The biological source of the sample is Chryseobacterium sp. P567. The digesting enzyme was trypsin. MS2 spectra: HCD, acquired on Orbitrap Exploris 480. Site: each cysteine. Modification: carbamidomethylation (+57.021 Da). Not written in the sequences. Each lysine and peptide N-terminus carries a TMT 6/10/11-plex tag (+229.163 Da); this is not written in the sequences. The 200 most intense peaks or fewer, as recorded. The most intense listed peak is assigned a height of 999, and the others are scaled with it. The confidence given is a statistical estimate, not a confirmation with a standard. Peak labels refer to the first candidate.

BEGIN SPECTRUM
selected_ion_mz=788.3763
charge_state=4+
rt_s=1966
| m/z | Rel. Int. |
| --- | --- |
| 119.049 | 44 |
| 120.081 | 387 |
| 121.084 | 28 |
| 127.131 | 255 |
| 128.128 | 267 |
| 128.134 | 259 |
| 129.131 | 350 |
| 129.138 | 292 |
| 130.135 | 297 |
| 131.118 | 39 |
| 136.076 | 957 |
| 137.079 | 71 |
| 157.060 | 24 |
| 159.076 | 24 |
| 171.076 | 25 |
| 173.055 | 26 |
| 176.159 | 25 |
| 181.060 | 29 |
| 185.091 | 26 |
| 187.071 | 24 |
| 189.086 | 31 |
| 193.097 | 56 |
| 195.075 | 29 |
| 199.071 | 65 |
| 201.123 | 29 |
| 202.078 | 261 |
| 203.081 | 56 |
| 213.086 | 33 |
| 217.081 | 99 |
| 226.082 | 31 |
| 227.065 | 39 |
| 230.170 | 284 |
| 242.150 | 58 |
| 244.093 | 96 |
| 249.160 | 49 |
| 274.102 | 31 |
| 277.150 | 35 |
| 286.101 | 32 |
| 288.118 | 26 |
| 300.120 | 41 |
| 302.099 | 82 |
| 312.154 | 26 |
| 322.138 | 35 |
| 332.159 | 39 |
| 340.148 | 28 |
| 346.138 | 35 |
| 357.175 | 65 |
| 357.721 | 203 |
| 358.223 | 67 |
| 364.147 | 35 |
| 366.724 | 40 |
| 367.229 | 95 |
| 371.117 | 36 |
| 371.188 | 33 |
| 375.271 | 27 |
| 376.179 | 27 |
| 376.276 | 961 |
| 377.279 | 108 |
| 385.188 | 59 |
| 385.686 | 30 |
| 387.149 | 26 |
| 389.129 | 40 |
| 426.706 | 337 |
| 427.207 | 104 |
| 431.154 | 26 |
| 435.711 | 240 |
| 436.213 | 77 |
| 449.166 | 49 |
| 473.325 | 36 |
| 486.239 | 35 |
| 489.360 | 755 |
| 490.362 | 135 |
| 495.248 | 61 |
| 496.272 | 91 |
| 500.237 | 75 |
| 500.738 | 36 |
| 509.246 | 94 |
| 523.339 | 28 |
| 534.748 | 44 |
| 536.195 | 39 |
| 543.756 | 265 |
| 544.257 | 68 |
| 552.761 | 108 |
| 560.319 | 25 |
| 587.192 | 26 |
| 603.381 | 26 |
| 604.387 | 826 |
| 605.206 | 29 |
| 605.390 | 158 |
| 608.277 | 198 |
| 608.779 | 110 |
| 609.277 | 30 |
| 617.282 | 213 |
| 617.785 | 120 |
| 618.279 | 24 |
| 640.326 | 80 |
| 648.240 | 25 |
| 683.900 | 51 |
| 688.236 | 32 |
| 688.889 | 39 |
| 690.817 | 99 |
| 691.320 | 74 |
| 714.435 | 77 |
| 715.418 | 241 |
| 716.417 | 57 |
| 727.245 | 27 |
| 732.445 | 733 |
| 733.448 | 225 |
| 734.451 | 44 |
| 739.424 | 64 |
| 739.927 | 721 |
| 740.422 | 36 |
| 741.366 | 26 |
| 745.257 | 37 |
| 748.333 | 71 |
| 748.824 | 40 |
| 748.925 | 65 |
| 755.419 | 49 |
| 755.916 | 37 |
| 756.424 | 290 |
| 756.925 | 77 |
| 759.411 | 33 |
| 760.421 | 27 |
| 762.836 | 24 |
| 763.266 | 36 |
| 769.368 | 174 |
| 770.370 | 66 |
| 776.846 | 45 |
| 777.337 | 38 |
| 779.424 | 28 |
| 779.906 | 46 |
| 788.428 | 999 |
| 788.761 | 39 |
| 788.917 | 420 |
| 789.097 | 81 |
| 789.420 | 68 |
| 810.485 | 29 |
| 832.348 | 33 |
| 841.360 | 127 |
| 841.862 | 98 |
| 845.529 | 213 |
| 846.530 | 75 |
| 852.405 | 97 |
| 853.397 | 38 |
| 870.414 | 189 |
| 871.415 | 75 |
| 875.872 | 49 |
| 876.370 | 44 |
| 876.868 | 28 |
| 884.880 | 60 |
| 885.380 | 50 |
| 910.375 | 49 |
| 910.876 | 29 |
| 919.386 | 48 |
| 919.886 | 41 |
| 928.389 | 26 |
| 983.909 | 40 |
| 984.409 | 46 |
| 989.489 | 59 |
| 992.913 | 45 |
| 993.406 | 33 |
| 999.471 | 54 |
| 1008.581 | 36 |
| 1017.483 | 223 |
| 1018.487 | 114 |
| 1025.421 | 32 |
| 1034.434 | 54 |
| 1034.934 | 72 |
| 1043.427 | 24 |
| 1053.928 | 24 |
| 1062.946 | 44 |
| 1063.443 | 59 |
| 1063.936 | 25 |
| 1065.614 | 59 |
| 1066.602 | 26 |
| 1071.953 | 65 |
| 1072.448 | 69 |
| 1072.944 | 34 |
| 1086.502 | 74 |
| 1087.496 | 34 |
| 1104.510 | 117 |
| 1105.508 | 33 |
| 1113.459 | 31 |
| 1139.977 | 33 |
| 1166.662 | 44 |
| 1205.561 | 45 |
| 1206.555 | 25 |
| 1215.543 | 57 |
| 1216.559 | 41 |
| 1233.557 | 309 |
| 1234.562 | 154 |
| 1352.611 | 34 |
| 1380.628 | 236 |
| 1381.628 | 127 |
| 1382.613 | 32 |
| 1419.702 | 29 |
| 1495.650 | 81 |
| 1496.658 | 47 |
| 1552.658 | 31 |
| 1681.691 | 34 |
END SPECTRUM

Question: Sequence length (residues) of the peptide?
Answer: 24 residues.

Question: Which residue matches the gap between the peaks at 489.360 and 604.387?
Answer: A residue mass of 115.027, that of aspartate (D), matches the observed gap of 115.027.

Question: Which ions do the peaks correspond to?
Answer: immonium F (120.081), immonium F isotope (121.084), reporter (127.131), reporter (128.128), reporter (128.134), reporter (129.131), reporter (129.138), reporter (130.135), immonium Y (136.076), immonium Y isotope (137.079), TG internal (159.076), N[Deamidated]G internal (173.055), EG internal (187.071), SE-CO internal (189.086), SE-H2O internal (199.071), SE internal (217.081), intact tag (230.170), IQ internal (242.150), QD internal (244.093), EGS internal (274.102), b3^2+ (277.150), ETG internal (288.118), N[Deamidated]GE internal (302.099), TGY internal (322.138), FSE-H2O internal (346.138), IQD internal (357.175), y4-H2O^2+ (357.721), y4-H2O^2+ isotope (358.223), FSE internal (364.147), y4^2+ (366.724), b1 (367.229), b5-H2O^2+ (376.179), y1 (376.276), y1 isotope (377.279), b5^2+ (385.188), b5^2+ isotope (385.686), N[Deamidated]GES internal (389.129), b6-H2O^2+ (426.706), b6-H2O^2+ isotope (427.207), b6^2+ (435.711), b6^2+ isotope (436.213), EFN[Deamidated]G internal (449.166), y2 (489.360), y2 isotope (490.362), b2 (496.272), b7-H2O^2+ (500.237), b7-H2O^2+ isotope (500.738), b7^2+ (509.246), b8-H2O^2+ (543.756), b8-H2O^2+ isotope (544.257), b8^2+ (552.761), y3 (604.387), y3 isotope (605.390), b9-H2O^2+ (608.277), b9-H2O^2+ isotope (608.779), b9-H2O^2+ 2nd isotope (609.277), b9^2+ (617.282), b9^2+ isotope (617.785), b4 (640.326), b10^2+ (690.817), b10^2+ isotope (691.320), y4-H2O (714.435), y4-NH3 (715.418), y4-NH3 isotope (716.417), y4 (732.445), y4 isotope (733.448), y4 2nd isotope (734.451), b11^2+ (748.333), b5 (769.368), b5 isotope (770.370), b12^2+ (776.846), b13^2+ (841.360), b13^2+ isotope (841.862), y5 (845.529), y5 isotope (846.530), b6-H2O (852.405), b6 (870.414), b6 isotope (871.415), b14-H2O^2+ (875.872), b14-H2O^2+ isotope (876.370), b14-H2O^2+ 2nd isotope (876.868), b14^2+ (884.880), b14^2+ isotope (885.380), b15-H2O^2+ (919.386), b15-H2O^2+ isotope (919.886), b15^2+ (928.389), b16-H2O^2+ (983.909), b16-H2O^2+ isotope (984.409), a7 (989.489), b16^2+ (992.913), b16^2+ isotope (993.406), b7-H2O (999.471), b7 (1017.483), b7 isotope (1018.487), b17-H2O^2+ (1034.434), b17-H2O^2+ isotope (1034.934), b18-H2O^2+ (1062.946), b18-H2O^2+ isotope (1063.443), b18-H2O^2+ 2nd isotope (1063.936), y7 (1065.614), b18^2+ (1071.953), b18^2+ isotope (1072.448), b18^2+ 2nd isotope (1072.944), b8-H2O (1086.502), b8 (1104.510), b8 isotope (1105.508), y8 (1166.662), a9 (1205.561), a9 isotope (1206.555), b9-H2O (1215.543), b9 (1233.557), b9 isotope (1234.562), b10 (1380.628), b10 isotope (1381.628), b11 (1495.650), b11 isotope (1496.658)

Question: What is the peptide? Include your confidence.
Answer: HEGSETFSEFN[Deamidated]GESSETGYIQDIK - 99%

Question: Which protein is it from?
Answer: Uncharacterized protein (EU348_15205, A0A411DQ22, Chryseobacterium indologenes), residues 31 to 54.